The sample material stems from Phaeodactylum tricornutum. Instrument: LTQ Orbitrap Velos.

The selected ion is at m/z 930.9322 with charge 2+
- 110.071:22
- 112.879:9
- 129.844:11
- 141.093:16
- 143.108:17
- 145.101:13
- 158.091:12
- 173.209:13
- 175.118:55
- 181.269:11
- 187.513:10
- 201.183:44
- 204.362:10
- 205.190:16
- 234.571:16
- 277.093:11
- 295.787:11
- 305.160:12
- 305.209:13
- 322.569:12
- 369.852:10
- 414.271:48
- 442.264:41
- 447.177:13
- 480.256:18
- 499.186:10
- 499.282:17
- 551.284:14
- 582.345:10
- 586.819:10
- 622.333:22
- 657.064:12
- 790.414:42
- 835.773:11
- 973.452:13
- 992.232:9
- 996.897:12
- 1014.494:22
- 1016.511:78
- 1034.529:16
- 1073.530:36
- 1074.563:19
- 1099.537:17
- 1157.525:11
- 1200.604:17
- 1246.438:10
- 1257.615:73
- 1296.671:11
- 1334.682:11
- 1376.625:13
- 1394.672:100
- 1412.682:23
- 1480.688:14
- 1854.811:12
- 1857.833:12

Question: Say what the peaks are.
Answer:
y_1 +R: 175.118
y_4 +ASF: 480.256
y_5 +A: 551.284
y_6 +A: 622.333
b_1 +[+304.2054]-H: 442.264
b_2 +G: 499.282
b_6: 973.452
y_1-NH3: 158.091
y_2-NH3: 305.160
y_8-H3PO4: 790.414
y_10-H3PO4: 1016.511
a_1: 414.271
imm H: 110.071
intact tag: 305.209

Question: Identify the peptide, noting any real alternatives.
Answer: [+304.2054]-HGTM[+15.9949]PEVS[+79.9663]AAASFR
Confidence: 0.98